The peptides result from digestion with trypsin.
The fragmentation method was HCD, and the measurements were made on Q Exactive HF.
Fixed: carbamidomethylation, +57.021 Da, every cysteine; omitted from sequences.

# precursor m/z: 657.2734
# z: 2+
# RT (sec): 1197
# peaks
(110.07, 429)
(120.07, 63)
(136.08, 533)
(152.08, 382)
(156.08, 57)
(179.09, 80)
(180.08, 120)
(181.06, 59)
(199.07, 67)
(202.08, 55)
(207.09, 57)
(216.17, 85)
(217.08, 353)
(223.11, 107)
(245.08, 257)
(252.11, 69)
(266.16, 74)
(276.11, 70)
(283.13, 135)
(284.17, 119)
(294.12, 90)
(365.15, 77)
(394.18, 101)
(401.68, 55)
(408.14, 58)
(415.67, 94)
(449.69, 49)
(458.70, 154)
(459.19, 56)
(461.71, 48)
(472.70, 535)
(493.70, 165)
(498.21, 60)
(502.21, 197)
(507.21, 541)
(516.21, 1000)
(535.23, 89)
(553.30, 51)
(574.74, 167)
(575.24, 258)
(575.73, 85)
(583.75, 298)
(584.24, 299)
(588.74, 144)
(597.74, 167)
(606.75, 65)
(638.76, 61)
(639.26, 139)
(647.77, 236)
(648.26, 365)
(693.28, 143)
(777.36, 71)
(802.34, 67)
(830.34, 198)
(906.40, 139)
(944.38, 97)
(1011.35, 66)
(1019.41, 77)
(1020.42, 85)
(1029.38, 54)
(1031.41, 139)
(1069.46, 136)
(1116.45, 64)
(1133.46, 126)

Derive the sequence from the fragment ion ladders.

With m/z 657.2734 and charge 2+, the precursor has a neutral mass of 1312.532 Da.

Starting from water plus a proton (19.018), the y series reads from the C-terminus:
y1 120.07: +101.05 = T
y2 283.13: +163.06 = Y
y 777.36: +494.23 = a gap of unknown composition
y 906.40: +129.04 = E
y 1069.46: +163.06 = Y
From the end of the y ladder to the whole peptide (MH+): 244.08 = a gap, perhaps D + E, or M(+15.99) + P

b-ion ladder, read starting at the N-terminus, from a single proton (1.007):
b2 245.08: +244.07 = a gap, perhaps D + E, or M(+15.99) + P
b3 408.14: +163.06 = Y
b5 693.28: +285.14 = a gap, perhaps E + R, or V + W
b6 830.34: +137.06 = H
b7 944.38: +114.04 = N
b8 1031.41: +87.03 = S
From the last b ion to the whole peptide (MH+ - H2O): 264.12 = a gap, perhaps T + Y

b 693.28 plus y 777.36 differs from the neutral mass plus two protons by 156.09 = R

Putting the steps together: [244.07]YERHNSYT. This is not a full sequence.

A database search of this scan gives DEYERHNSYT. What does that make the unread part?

DE weighs 244.070, for the gap of 244.07.
The peptide's calculated mass is 1312.532 Da.

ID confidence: 99%
Identified fragments:
y(1): 120.07
y(2): 283.13
y(6): 777.36
y(7): 906.40
y(8): 1069.46
y(8)++: 535.23
b(2): 245.08
b(3): 408.14
b(5): 693.28
b(6): 830.34
b(6)++: 415.67
b(7): 944.38
b(7)++: 472.70
b(8): 1031.41
b(8)++: 516.21
b(9)++: 597.74
b(8)-H2O++: 507.21
b(9)-H2O++: 588.74
a(2): 217.08
a(6): 802.34
p-H2O++: 648.26
int(NS): 202.08
int(HN): 252.11
int(NSY): 365.15
Imm-H: 110.07
Imm-Y: 136.08